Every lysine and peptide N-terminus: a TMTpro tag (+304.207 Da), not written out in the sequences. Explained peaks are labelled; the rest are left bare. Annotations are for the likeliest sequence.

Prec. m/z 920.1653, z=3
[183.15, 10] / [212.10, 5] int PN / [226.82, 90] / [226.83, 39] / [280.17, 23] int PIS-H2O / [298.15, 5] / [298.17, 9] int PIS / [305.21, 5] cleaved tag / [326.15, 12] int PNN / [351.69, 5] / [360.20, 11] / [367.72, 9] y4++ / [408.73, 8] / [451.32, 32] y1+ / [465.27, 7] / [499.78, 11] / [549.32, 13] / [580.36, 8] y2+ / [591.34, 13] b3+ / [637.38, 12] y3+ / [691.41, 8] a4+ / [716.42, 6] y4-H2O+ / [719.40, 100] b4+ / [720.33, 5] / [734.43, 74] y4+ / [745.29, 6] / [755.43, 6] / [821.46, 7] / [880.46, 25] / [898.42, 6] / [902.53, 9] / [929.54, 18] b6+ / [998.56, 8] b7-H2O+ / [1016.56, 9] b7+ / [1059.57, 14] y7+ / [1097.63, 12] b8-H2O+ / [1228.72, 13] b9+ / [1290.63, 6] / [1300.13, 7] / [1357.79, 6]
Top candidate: TNAQPISVIQIDDPNNPGEK
Conf.: 99%
PTMs: only the fixed ones
Calculated monoisotopic mass: 2757.4794 Da
Precursor mass error: -1.9 ppm
Explained intensity: 58%
Bond coverage: 10 of 19

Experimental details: The protease here was trypsin. Tandem mass spectra were obtained on Orbitrap Fusion Lumos.